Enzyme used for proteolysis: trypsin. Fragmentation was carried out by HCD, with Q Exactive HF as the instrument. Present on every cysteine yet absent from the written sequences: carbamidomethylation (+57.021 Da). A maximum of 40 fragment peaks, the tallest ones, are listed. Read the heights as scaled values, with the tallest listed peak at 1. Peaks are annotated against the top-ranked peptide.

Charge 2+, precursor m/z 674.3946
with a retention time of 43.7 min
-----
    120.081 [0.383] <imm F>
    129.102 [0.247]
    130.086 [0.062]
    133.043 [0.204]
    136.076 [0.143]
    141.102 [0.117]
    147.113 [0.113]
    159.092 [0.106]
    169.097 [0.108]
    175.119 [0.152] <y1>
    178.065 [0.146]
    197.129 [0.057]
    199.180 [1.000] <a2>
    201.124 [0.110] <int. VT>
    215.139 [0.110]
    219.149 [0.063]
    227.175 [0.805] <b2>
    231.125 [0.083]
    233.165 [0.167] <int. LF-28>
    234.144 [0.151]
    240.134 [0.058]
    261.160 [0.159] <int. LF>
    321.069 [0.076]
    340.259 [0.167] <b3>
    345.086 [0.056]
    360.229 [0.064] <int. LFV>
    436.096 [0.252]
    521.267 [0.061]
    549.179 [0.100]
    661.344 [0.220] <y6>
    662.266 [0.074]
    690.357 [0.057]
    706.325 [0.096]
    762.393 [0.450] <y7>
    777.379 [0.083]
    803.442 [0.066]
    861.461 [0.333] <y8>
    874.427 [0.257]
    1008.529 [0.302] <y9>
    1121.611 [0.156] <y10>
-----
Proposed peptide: LLLFVTGMANIR [near certain]
Elemental formula: C62H106N16O15S
Calculated monoisotopic mass: 1346.7744 Da
Intensity explained: 60%
Measured neutral mass: 1346.775 Da